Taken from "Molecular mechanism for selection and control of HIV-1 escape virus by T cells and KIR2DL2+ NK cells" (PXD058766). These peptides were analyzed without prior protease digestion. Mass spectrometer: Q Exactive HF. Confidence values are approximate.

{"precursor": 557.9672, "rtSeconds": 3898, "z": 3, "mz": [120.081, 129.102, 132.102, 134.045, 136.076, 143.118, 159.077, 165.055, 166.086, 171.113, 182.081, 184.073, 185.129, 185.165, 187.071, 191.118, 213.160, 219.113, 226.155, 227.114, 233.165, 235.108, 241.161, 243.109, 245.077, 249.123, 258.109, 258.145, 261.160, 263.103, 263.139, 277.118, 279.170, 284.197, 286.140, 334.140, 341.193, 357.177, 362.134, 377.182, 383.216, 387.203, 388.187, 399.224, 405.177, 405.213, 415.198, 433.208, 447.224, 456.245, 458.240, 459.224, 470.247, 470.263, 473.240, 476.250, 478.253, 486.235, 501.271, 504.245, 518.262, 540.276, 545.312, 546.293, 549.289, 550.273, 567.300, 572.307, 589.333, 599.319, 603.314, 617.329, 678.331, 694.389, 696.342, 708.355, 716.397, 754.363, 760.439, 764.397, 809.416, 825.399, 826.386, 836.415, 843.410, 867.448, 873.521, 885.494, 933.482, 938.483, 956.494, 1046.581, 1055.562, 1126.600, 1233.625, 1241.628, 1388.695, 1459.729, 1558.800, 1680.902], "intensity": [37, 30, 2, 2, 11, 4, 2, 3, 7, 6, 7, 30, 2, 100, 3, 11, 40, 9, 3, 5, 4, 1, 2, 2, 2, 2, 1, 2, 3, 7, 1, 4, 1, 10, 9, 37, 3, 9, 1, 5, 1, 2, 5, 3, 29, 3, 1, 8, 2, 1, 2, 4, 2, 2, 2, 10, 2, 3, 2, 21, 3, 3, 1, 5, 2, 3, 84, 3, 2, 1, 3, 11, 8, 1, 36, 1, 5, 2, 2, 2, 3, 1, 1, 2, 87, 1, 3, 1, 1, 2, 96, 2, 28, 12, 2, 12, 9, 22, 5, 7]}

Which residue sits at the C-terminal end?
Alanine, symbol A.

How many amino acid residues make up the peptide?
Residues: 15.

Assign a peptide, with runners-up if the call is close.
1. IVAFDAVLFEPSRHA (prob. 0.99)

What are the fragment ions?
227.114 = y2 +HA; 383.216 = y3 +R; 470.247 = y4 +S; 567.300 = y5 +P; 696.342 = y6 +E; 843.410 = y7 +F; 956.494 = y8 +L; 1055.562 = y9 +V; 1126.600 = y10 +A; 1241.628 = y11 +D; 1388.695 = y12 +F; 1459.729 = y13 +A; 1558.800 = y14 +V; 213.160 = b2 +IV; 284.197 = b3 +A; 546.293 = b5 +FD; 617.329 = b6 +A; 716.397 = b7 +V; 549.289 = y5-H2O; 550.273 = y5-NH3; 678.331 = y6-H2O; 825.399 = y7-H2O; 826.386 = y7-NH3; 938.483 = y8-H2O; 599.319 = b6-H2O; 185.165 = a2; 589.333 = a6; 143.118 = int VA-CO; 159.077 = int DA-CO; 171.113 = int VA; 187.071 = int DA; 191.118 = int AF-CO; 219.113 = int AF; 233.165 = int LF-CO; 235.108 = int FD-CO; 249.123 = int FE-CO; 261.160 = int LF; 263.103 = int FD; 277.118 = int FE; 286.140 = int DAV; 334.140 = int AFD; 341.193 = int PSR; 399.224 = int DAVL; 405.177 = int AFDA; 433.208 = int VAFD; 478.253 = int PSRH; 120.081 = F immonium